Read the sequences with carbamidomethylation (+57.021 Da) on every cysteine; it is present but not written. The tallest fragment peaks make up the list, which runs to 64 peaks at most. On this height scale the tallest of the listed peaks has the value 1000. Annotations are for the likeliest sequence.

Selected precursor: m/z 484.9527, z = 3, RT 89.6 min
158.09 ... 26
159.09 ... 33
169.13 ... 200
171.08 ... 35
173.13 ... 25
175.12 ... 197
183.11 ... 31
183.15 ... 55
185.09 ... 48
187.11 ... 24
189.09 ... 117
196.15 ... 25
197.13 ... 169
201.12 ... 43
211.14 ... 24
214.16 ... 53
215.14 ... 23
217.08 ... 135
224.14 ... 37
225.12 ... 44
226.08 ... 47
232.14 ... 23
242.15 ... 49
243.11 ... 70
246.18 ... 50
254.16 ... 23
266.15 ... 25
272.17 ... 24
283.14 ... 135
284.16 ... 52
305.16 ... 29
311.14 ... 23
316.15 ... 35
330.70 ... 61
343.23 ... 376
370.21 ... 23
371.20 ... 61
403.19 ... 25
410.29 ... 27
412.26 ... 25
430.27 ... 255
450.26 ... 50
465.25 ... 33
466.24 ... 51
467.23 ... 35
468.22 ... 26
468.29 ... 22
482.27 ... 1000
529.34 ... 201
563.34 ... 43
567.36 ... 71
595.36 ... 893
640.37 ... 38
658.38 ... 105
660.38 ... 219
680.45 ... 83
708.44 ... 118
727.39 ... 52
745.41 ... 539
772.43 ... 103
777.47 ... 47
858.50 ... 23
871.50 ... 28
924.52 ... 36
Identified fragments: 482.27 (b4); 595.36 (b5); 745.41 (y7); 343.23 (y3); 430.27 (y4); 529.34 (y5); 169.13 (int PV-28); 175.12 (b3-18^2+); 197.13 (int PV); 217.08 (int SE); 708.44 (b6); 189.09 (int SE-28); 658.38 (y6); 680.45 (a6); 567.36 (a5); 183.15 (int PI-28); 284.16 (int VSP); 246.18 (y2); 185.09 (int SP); 777.47 (b7-18); 201.12 (int IS); 640.37 (y6-18); 924.52 (b8); 316.15 (int SEV); 465.25 (b4-17); 183.11 (int IS-18); 173.13 (int IS-28); 412.26 (y4-18); 266.15 (int VSP-18); 403.19 (int SEVS); 187.11 (int VS); 211.14 (int PI); 858.50 (y8); 254.16 (b2)
Putative peptide: RPIDLISEVSPVK - secure, 99%
Formula: C65H113N17O20; Theoretical neutral mass: 1451.8348 Da; Matched intensity: 78%; Neutral mass: 1451.836 Da; Residues the ladder does not order: R1-P2, I3-D4, V12-K13

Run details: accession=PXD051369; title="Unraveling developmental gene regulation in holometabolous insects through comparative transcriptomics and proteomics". The sample was taken from Bombyx mori. The sample: material: whole animal; time: egg, freshly laid (white); stage: egg. Protein digestion was performed with trypsin. Which instrument and fragmentation? Orbitrap Exploris 480 and HCD.